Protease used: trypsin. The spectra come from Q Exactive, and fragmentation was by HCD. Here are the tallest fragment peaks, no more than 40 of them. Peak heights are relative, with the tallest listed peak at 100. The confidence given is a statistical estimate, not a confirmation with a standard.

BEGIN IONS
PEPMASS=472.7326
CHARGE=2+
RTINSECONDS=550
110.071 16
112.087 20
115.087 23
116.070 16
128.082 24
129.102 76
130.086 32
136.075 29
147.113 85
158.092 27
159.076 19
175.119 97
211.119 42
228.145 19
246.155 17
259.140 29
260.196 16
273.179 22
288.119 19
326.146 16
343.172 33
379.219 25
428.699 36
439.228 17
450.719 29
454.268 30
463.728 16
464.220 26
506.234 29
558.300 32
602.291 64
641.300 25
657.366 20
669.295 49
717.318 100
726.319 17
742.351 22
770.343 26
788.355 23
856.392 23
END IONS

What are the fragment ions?
175.12 -> y1 +R, 439.23 -> y3 +YT, 602.29 -> y4 +Y, 717.32 -> y5 +D, 228.15 -> b2 +AR, 343.17 -> b3 +D, 506.23 -> b4 +Y, 669.30 -> b5 +Y, 770.34 -> b6 +T, 158.09 -> y1-NH3, 259.14 -> y2-NH3, 856.39 -> y6-NH3, 428.70 -> y6-NH3^2, 211.12 -> b2-NH3, 326.15 -> b3-NH3, 641.30 -> a5, 742.35 -> a6, 463.73 -> precursor-H2O^2, 464.22 -> precursor-NH3^2, 112.09 -> imm R-NH3, 136.08 -> imm Y

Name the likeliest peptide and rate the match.
ARDYYTR
Confidence in the match: 0.99

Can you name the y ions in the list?
y1, y3, y4 and y5.

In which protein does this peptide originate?
Cytochrome c oxidase assembly factor 7 (COA7, Q96BR5), residues 134 to 140.

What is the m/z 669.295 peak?
Peak at m/z 669.295, assigned b5: the first 5 residues (ARDYY), charge 1+.